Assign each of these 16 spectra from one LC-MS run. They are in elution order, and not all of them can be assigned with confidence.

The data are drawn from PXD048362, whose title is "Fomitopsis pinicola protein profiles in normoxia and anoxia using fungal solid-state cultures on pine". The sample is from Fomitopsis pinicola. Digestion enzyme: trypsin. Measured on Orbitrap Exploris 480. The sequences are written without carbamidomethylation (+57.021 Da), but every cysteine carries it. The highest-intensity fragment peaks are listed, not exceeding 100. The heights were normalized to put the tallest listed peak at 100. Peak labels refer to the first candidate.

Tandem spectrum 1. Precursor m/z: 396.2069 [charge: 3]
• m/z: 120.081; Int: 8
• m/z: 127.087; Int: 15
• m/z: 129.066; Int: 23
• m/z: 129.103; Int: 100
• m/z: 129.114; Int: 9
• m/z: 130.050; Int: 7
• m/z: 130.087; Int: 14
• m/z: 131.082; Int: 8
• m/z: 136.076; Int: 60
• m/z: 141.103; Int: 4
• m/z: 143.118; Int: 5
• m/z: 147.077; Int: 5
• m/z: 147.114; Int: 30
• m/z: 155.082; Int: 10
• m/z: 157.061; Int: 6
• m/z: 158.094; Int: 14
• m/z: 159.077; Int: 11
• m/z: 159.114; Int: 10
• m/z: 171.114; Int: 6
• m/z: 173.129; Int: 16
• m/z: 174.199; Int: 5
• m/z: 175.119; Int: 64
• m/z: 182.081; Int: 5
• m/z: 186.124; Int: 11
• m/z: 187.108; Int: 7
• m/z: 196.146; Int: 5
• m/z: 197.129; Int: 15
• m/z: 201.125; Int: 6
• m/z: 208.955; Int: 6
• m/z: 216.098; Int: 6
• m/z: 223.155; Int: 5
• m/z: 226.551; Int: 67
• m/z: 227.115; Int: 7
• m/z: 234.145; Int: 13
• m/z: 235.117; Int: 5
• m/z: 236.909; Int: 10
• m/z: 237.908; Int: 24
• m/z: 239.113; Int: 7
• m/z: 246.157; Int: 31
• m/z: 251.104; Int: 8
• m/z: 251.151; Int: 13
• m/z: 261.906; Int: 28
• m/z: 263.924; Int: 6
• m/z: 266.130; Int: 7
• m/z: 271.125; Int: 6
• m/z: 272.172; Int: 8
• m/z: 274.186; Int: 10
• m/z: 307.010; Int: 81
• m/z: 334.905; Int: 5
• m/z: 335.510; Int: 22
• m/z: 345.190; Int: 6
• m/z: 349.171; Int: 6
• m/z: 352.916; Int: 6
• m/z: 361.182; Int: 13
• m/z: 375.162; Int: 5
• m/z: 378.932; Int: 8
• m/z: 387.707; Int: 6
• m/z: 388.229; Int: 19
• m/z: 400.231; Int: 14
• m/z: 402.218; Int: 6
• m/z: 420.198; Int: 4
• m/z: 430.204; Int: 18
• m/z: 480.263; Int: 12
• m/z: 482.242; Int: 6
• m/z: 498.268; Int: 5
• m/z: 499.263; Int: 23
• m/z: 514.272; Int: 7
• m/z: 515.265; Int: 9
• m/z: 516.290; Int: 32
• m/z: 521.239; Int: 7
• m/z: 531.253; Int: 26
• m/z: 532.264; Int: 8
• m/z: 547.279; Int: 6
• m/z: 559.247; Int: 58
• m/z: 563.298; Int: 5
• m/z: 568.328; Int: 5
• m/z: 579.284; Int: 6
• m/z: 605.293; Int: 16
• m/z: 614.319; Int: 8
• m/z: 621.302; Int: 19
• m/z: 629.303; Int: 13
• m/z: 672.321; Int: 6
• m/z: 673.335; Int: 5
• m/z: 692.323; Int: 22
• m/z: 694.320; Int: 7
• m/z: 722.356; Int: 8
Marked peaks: no assignments
Shortlist: unassigned

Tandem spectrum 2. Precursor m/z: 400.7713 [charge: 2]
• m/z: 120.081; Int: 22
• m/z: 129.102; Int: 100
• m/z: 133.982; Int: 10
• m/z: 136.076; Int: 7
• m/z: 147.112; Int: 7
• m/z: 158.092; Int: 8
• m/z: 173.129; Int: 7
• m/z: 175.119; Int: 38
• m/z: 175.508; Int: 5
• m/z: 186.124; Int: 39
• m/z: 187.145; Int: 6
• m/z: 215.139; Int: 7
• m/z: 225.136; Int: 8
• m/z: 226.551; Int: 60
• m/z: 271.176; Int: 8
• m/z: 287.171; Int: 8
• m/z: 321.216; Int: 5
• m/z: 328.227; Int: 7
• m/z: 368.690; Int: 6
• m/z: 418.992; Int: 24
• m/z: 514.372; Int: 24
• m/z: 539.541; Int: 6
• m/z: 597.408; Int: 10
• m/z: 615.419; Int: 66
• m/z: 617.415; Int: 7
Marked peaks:
615.419,y5
186.124,b2
175.119,y1
514.372,y4
597.408,y5-H2O
271.176,y2-NH3
158.092,y1-NH3
287.171,b3
215.139,internal-TL
187.145,internal-TL-CO
Shortlist:
- GKTLIIR (very low, 30%)

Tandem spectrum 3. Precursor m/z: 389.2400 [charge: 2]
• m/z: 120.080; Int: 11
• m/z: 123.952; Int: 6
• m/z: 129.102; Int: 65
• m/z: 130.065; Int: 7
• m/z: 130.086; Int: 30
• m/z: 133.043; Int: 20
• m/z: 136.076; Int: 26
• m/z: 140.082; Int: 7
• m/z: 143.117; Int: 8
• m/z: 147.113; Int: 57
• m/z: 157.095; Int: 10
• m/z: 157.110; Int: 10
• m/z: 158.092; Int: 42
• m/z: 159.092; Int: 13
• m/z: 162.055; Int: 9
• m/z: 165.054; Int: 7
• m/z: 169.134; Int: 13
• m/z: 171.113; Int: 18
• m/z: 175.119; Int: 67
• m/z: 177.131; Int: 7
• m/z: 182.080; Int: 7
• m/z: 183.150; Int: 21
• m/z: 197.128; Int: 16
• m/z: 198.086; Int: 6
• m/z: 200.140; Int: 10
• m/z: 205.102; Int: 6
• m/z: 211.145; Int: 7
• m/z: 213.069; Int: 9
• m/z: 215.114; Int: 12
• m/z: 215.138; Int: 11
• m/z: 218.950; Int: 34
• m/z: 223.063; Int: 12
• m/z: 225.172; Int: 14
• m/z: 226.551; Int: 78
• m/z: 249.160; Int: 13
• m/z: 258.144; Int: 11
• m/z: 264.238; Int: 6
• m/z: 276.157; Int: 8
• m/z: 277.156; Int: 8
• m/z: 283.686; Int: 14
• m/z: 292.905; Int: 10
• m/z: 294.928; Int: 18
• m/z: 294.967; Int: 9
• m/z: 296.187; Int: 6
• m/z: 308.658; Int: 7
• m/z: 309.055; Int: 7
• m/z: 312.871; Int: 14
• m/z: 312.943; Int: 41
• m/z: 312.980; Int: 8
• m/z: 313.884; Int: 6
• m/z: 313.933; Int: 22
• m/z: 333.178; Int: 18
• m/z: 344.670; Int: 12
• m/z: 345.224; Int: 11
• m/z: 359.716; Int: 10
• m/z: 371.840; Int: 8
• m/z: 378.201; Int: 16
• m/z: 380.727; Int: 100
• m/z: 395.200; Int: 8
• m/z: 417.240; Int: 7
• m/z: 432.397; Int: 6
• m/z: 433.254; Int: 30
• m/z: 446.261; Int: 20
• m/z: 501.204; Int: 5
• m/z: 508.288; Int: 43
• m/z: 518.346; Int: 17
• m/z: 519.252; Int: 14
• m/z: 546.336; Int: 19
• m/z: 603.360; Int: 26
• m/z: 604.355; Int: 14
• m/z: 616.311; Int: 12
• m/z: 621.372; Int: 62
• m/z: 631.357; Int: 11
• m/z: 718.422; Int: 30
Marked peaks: no assignments
Shortlist: none found

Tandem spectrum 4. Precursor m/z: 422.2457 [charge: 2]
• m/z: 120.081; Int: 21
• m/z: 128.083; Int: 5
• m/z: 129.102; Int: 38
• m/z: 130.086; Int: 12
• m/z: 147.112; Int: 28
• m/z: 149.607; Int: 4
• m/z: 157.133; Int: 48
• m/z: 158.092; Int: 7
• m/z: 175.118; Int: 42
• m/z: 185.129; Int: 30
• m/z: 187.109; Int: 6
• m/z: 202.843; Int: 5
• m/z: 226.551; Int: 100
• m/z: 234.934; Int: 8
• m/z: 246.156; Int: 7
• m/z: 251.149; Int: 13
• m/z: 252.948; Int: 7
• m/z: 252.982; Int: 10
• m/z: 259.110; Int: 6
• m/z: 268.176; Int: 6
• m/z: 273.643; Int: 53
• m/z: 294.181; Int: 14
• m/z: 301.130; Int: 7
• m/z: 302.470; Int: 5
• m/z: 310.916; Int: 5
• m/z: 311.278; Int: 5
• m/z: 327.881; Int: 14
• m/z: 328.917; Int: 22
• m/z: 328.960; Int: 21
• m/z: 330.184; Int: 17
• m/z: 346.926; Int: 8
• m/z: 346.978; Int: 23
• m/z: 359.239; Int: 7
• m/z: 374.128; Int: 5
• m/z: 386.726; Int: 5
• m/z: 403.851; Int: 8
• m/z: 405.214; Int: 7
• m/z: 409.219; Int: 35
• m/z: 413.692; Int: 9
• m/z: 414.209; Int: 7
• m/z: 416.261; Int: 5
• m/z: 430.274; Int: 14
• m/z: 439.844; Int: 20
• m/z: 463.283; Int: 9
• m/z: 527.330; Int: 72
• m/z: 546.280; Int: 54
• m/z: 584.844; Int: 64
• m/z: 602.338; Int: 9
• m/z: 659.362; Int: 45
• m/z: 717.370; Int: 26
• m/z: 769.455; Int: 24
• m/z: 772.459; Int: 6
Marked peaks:
546.280,y4
273.643,y4++
157.133,a2
659.362,y5
175.118,y1
409.219,y3
185.129,b2
330.184,y5++
158.092,y1-NH3
246.156,y2
386.726,y6++
Shortlist:
- ALLHYAR (high, 95%)
Matched intensity: 33%; Protein match: Oxidoreductase AflY (FOMPIDRAFT_1025427, S8FCW0)

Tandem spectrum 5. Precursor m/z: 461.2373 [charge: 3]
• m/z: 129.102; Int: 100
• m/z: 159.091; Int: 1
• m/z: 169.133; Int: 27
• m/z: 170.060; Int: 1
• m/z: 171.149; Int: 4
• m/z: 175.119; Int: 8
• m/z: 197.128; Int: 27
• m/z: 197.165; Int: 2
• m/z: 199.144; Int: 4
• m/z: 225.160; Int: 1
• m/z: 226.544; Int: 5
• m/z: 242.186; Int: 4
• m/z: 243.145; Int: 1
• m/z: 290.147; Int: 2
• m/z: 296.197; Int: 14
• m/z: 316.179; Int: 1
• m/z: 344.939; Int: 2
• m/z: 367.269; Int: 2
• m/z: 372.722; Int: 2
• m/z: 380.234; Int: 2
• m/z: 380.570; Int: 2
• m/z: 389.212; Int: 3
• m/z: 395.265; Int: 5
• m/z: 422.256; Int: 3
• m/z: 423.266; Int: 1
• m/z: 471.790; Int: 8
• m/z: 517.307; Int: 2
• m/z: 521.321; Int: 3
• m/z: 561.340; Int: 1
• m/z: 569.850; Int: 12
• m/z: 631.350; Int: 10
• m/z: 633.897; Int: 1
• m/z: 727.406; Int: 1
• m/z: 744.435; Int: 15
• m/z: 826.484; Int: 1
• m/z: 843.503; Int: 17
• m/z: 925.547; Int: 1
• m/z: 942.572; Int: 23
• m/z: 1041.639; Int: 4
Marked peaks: no assignments
Shortlist: unidentified

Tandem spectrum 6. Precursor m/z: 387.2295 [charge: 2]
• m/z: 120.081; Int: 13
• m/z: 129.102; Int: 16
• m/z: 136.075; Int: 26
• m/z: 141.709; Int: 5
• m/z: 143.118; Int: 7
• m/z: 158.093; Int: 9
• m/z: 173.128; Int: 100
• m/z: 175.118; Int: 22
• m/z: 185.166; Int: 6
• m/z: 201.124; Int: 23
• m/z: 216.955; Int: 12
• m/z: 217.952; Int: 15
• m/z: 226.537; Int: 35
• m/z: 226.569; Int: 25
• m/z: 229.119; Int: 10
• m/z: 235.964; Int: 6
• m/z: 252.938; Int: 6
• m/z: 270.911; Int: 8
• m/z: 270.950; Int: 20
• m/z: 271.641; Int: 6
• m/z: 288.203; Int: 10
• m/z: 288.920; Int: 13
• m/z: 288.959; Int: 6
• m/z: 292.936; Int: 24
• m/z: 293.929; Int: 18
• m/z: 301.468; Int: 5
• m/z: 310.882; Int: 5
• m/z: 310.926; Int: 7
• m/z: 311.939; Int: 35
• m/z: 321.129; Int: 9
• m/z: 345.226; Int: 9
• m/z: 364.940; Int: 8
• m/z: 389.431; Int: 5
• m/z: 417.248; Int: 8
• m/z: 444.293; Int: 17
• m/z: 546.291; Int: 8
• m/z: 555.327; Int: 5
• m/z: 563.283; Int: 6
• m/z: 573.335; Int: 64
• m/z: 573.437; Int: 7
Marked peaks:
173.128,a2
573.335,y5
201.124,b2
175.118,y1
288.203,y2
158.093,y1-NH3
555.327,y5-H2O
Shortlist:
- TVADVIR (very low, 30%)
- ISEVGLR (very low, 15%)
- TVEVLGR (very low, 10%)
The fragments do not clearly separate these candidates.

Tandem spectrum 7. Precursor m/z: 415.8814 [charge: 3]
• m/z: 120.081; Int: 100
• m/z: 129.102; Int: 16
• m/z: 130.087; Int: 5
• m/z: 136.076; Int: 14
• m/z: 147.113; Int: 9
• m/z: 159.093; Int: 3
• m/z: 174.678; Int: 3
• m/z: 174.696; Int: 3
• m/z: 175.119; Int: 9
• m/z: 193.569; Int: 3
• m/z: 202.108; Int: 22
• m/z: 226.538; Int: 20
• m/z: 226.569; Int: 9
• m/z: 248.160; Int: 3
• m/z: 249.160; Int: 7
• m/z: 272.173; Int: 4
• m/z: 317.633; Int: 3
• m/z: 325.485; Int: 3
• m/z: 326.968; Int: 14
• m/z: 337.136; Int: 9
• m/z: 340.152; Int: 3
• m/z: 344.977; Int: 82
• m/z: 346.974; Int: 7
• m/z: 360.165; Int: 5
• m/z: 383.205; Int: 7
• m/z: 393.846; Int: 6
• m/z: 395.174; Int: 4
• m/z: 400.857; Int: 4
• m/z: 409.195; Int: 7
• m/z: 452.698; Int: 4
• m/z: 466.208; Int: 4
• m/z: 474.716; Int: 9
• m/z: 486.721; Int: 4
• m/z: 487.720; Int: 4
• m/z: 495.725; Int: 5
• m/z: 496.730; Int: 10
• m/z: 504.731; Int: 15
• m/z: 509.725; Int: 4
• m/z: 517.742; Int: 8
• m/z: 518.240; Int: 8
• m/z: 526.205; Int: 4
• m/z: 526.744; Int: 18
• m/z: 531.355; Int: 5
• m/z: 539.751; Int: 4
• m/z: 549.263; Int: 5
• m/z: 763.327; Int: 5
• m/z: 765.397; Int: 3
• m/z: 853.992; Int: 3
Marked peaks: no assignments
Shortlist: unassigned

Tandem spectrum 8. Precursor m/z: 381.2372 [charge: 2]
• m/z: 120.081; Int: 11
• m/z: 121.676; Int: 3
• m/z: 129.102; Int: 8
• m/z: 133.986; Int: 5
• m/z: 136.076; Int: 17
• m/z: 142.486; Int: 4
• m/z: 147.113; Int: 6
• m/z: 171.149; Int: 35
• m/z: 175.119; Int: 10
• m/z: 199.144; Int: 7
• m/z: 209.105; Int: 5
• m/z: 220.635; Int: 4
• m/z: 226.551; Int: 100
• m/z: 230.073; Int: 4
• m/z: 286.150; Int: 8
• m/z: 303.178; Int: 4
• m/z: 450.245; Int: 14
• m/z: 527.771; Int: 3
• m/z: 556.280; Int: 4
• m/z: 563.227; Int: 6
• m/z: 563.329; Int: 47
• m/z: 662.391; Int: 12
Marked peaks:
563.329,y5
171.149,a2
662.391,y6
120.081,Imm-F
175.119,y1
199.144,b2
Shortlist:
- VVAFVAR (low, 45%)

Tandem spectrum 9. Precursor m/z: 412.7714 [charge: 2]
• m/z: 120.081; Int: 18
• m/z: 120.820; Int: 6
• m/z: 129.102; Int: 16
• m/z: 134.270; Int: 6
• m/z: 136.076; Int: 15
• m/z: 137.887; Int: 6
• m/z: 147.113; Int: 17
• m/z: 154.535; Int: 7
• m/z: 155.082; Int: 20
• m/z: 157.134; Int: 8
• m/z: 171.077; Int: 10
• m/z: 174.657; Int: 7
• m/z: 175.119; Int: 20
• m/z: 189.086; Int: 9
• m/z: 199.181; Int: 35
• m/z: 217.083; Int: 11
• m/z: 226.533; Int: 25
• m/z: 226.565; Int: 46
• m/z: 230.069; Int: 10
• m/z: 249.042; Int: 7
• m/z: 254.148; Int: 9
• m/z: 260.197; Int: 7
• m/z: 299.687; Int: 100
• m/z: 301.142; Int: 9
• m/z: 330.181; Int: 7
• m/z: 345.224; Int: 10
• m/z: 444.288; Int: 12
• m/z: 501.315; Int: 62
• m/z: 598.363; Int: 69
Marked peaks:
299.687,y6++
598.363,y6
501.315,y5
199.181,a2
175.119,y1
155.082,internal-PG
444.288,y4
345.224,y3
254.148,internal-PGV
Shortlist:
- LLPGVVAR (high, 85%)
- LIPGVVAR (very low, 5%)
The sequence fits with Ile and with Leu.
Matched intensity: 58%

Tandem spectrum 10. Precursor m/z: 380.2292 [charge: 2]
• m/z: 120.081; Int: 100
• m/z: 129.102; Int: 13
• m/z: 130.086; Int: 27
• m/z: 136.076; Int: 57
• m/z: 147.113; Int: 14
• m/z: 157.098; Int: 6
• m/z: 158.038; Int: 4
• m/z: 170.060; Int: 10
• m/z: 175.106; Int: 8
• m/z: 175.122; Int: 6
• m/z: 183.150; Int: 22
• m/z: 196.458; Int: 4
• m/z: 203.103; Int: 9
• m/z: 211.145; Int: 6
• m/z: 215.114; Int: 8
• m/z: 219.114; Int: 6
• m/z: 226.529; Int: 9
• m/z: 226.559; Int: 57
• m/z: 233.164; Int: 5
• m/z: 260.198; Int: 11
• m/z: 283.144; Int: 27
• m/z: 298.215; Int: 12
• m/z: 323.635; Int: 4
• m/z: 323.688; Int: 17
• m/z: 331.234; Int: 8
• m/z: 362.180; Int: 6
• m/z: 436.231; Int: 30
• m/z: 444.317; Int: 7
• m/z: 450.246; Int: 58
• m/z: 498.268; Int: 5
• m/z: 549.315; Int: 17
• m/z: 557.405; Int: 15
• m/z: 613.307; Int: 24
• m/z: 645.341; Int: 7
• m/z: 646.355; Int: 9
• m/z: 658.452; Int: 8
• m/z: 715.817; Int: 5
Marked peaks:
120.081,Imm-F
436.231,y4
183.150,a2
323.688,y6++
549.315,y5
175.122,y1
362.180,y3-NH3
211.145,b2
Shortlist:
- LPIGGFR (moderate, 70%)

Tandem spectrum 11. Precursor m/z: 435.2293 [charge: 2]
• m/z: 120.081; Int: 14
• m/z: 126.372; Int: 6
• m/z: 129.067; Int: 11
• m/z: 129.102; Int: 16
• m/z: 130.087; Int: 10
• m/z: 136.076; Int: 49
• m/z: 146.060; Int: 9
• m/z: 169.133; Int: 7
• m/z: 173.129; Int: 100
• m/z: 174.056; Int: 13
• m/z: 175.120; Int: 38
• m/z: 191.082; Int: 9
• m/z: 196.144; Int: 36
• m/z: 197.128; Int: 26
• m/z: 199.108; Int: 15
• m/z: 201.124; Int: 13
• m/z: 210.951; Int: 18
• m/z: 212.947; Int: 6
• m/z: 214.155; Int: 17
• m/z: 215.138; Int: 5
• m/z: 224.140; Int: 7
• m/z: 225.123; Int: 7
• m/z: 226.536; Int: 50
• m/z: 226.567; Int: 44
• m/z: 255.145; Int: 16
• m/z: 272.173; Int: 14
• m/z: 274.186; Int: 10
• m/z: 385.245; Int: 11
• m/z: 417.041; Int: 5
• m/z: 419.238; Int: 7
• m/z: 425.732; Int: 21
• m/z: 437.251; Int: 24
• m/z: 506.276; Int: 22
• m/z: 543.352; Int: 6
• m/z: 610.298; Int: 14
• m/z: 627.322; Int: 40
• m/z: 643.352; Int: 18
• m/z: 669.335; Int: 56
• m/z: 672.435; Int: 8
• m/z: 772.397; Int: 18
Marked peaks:
173.129,a2
669.335,y5
136.076,Imm-Y
175.120,y1
506.276,y4
255.145,y2-NH3
120.081,Imm-F
272.173,y2
201.124,b2
419.238,y3
Shortlist:
- SIYSFPR (high, 85%)
Matched intensity: 40%

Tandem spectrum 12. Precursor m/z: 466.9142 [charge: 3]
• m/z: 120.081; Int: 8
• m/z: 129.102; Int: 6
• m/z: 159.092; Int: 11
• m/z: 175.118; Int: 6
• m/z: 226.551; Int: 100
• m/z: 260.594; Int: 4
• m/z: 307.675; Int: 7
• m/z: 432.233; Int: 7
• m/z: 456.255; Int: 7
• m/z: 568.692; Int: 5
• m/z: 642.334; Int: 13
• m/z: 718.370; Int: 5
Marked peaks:
642.334,b5
159.092,Imm-W
456.255,b4
432.233,y3
175.118,y1
Shortlist:
- VREAWPEVWAR (high, 90%)
Matched intensity: 25%; Protein match: Actin-like ATPase domain-containing protein (DAEQUDRAFT_674843, A0A165N4L9)

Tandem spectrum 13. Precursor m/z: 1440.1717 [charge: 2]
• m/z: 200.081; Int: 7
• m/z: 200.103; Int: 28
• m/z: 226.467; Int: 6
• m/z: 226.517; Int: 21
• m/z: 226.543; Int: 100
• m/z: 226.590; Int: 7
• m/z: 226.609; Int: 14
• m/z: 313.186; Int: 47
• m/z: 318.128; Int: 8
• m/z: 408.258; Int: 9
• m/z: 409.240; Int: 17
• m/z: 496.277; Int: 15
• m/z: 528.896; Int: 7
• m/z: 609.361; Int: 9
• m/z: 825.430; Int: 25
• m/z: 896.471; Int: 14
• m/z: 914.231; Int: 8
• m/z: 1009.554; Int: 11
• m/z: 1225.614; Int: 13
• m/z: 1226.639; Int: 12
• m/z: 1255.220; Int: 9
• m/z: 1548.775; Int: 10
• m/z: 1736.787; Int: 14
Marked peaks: no assignments
Shortlist: no peptide assigned
Seems to contain ions of: QAILSETGGGETTSCYTDLASELSYVK [z=2] - b2 200.103, b3 313.186, y4 496.277, y5 609.361, y7 825.430, y8 896.471, y9 1009.554

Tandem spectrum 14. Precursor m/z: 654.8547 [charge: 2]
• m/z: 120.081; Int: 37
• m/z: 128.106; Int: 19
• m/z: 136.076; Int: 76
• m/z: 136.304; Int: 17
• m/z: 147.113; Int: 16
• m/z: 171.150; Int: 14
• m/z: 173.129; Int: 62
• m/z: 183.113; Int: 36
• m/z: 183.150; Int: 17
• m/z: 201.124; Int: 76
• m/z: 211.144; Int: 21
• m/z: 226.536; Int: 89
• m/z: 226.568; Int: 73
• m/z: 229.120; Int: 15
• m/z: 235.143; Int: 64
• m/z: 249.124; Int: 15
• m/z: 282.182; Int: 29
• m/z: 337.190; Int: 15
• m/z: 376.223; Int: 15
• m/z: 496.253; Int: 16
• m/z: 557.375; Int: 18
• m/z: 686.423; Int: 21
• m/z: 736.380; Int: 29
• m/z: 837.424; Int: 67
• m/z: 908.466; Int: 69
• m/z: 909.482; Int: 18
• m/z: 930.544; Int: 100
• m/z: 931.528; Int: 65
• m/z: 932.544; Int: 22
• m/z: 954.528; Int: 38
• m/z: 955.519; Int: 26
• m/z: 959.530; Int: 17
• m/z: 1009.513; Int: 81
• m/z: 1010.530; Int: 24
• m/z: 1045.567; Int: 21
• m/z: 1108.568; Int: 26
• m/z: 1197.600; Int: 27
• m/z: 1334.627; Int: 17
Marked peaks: no assignments
Shortlist: no peptide assigned

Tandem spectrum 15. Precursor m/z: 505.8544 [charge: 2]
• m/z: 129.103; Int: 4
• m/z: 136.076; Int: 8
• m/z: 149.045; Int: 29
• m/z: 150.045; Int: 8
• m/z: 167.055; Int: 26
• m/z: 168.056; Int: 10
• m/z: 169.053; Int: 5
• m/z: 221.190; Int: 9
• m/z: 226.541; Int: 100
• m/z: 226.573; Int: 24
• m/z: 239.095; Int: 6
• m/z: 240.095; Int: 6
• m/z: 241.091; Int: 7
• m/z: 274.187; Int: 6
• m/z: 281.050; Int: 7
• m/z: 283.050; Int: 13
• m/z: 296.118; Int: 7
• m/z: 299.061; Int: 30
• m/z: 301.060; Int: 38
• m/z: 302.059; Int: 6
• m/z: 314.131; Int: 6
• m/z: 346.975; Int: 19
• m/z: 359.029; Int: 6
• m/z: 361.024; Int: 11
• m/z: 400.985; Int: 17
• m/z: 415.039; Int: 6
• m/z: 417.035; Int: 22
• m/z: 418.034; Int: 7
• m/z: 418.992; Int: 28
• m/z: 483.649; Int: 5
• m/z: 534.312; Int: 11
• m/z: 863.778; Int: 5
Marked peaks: no assignments
Shortlist: no reliable match

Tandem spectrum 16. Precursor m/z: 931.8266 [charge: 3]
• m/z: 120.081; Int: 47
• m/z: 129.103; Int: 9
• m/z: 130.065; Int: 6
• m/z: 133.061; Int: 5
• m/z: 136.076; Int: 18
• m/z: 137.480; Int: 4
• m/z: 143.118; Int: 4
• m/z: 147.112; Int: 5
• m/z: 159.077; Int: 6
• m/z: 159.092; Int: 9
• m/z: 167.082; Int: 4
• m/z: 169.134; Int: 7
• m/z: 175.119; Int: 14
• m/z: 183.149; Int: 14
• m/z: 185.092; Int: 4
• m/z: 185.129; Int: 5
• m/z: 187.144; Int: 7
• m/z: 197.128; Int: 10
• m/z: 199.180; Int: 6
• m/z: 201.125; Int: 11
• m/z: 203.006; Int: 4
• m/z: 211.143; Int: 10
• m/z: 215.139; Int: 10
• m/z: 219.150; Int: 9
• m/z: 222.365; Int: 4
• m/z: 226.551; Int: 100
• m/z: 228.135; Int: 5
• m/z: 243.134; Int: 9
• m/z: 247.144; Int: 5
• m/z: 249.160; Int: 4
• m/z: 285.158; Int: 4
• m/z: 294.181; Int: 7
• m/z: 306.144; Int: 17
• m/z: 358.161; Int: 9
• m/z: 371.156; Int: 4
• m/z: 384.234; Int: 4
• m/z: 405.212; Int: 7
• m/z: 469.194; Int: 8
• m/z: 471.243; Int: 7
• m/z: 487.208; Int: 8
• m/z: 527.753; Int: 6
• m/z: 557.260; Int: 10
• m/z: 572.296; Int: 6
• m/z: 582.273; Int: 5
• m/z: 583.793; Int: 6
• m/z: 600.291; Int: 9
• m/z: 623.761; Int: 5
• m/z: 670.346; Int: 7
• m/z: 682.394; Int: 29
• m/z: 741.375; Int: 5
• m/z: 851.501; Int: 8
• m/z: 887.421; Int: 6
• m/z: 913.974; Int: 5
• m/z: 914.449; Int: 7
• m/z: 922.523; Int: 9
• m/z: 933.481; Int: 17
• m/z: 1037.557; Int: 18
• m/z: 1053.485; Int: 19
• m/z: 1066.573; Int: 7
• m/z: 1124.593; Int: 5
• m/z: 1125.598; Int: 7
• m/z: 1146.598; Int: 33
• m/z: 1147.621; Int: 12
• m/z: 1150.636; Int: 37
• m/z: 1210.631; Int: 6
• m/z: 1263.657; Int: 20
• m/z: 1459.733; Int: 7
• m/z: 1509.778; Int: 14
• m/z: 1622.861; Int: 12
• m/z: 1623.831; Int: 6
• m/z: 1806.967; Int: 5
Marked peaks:
120.081,Imm-F
1053.485,y9
933.481,y17-NH3++
201.125,a2
159.092,Imm-W
358.161,b3
129.103,y1-H2O
1459.733,y13
1125.598,b11 isotope
405.212,y4
583.793,y10++
1124.593,b11
741.375,b7
147.112,y1
Shortlist:
- EVEVGQVGINVPIPVPLPMFSWSGNK (moderate, 80%)